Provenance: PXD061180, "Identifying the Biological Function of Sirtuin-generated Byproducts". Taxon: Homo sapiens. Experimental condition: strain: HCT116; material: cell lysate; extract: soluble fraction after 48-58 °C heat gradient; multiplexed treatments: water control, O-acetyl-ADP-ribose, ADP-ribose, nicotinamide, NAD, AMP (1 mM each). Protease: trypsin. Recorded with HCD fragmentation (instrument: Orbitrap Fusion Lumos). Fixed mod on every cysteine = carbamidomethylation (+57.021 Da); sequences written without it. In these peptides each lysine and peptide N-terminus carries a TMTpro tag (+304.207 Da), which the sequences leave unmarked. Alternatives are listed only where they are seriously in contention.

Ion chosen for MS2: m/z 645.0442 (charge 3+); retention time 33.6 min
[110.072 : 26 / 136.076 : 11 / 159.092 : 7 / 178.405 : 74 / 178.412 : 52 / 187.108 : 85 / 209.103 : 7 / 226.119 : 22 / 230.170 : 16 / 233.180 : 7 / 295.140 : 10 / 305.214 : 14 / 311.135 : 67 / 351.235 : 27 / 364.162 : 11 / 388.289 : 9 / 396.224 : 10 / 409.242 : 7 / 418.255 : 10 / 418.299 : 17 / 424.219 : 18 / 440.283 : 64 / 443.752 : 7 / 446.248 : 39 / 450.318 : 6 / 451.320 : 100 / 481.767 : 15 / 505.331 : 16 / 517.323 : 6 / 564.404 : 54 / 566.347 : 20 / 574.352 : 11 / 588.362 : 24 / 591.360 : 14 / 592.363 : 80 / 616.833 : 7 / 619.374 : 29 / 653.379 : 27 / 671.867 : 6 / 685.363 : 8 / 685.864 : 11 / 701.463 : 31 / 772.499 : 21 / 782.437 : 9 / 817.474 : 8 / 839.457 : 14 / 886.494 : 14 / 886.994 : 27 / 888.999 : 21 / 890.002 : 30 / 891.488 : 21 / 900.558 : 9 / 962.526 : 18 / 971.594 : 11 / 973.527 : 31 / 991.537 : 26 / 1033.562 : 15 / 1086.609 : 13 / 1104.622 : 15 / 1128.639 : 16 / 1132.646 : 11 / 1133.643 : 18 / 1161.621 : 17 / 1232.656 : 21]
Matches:
#1 E[Dehydrated]AQLYAAQAHLK: 85%
Mods: dehydration on E1 | Monoisotopic mass: 1932.1078 Da | Error: +1.5 ppm | Backbone bonds with an ion: 7 of 11 | Source protein: Nuclear autoantigenic sperm protein (NASP, P49321) | Residues: 536-547 | Precursor neutral mass: 1932.111 Da
Identified fragments: {"110.072": "imm. H", "136.076": "imm. Y", "305.214": "whole tag", "351.235": "y3^2", "451.320": "y1", "564.404": "y2", "685.363": "b10^2", "685.864": "b10^2+i", "701.463": "y3", "772.499": "y4", "891.488": "b5", "900.558": "y5", "962.526": "b6", "971.594": "y6", "1033.562": "b7", "1161.621": "b8", "1232.656": "b9"}